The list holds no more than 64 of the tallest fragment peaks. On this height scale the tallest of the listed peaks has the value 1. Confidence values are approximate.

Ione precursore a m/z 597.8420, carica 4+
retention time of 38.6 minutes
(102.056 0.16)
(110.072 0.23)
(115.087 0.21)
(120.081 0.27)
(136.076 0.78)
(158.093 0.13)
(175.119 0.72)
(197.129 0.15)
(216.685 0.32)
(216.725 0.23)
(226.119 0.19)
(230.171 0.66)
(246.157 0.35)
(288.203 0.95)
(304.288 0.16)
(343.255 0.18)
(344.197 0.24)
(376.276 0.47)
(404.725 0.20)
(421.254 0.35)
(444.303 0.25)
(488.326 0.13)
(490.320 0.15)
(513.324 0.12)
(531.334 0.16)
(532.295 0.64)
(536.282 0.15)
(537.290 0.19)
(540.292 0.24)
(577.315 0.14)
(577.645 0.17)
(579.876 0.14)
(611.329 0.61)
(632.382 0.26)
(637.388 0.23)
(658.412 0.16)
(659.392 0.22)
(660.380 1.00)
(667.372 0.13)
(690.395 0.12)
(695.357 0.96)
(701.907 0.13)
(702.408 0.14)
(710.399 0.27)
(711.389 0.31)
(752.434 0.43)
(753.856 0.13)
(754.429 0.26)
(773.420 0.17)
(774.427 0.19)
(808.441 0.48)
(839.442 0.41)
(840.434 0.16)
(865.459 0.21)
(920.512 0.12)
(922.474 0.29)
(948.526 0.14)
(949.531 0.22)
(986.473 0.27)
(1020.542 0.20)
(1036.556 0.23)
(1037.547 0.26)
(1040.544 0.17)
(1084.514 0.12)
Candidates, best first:
1) [+229.1629]-LTSEPQTEDK[+229.1629]EALVTIR (confidence 99%)
Formula: C98[13C]8H180N24[15N]2O35
Theoretical neutral mass: 2387.3313 Da
Explained intensity: 31%
Backbone bonds with an ion: 10 of 16
Protein: Ataxin-10 (Atxn10, Q9ER24)
Location: 289-305
Residues the ladder does not order: P5-Q6, K10-T15
Annotation: imm E = 102.056, y1-NH3 = 158.093, y1 = 175.119, tag ion = 230.171, y2 = 288.203, b1 = 343.255, b2 = 444.303, b3-H2O = 513.324, b3 = 531.334, y8++ = 579.876, a4 = 632.382, y9++ = 637.388, b4 = 660.380, y10++ = 701.907, y10++ isotope = 702.408, y11++ = 752.434, y14-H2O++ = 920.512
Another precursor seems to contribute: [+229.1629]-SSQYLM[+15.9949]EVAHDLR, 3+, precursor 598.64. Ions: b3 = 532.295, y4 = 540.292, y5 = 611.329, b4 = 695.357, y6 = 710.399, b5 = 808.441, y7 = 839.442, y8 = 986.473, b7 = 1084.514

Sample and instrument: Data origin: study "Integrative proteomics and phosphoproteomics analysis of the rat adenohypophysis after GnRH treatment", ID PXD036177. The sample was obtained from Rattus norvegicus. Recorded for this sample: material: adenohypophysis; multiplexed conditions: negative control and GnRH (gonadorelin) treated. Enzyme used for proteolysis: trypsin. For these measurements the instrument was Q Exactive HF and fragmentation was done by HCD.